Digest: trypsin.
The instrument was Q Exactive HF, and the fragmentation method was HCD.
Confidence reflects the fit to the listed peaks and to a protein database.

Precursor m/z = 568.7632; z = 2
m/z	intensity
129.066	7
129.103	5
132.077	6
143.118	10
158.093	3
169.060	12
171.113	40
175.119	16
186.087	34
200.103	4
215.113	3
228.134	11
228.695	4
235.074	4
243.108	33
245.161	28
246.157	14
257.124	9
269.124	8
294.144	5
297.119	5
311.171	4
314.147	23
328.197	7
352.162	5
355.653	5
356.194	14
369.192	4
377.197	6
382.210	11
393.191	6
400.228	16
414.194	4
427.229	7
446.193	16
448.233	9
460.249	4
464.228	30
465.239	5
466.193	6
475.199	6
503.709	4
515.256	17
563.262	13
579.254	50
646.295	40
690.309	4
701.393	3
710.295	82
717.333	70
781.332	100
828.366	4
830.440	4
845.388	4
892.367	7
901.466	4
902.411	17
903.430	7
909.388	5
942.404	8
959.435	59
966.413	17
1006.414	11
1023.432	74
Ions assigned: 175.119 y1 +R | 246.157 y2 +A | 393.191 y3 +M(+15.99) | 464.228 y4 +A | 579.254 y5 +D | 710.295 y6 +M | 355.653 y6^2 | 781.332 y7 +A | 909.388 y8 +Q | 966.413 y9 +G | 1023.432 y10 +G | 171.113 b2 +IG | 228.134 b3 +G | 356.194 b4 +Q | 427.229 b5 +A | 158.093 y1-NH3 | 400.228 y4-CH4SO | 515.256 y5-CH4SO | 646.295 y6-CH4SO | 717.333 y7-CH4SO | 845.388 y8-CH4SO | 892.367 y8-NH3 | 446.193 y8-H2O^2 | 902.411 y9-CH4SO | 475.199 y9-NH3^2 | 959.435 y10-CH4SO | 1006.414 y10-NH3 | 503.709 y10-NH3^2 | 143.118 a2 | 328.197 a4 | 186.087 int GQ | 200.103 int QA | 243.108 int GGQ | 257.124 int GQA | 314.147 int GGQA
Best candidate: IGGQAMDAM(+15.99)AR (prob. 75%) or IGGQAM(+15.99)DAMAR (prob. 25%)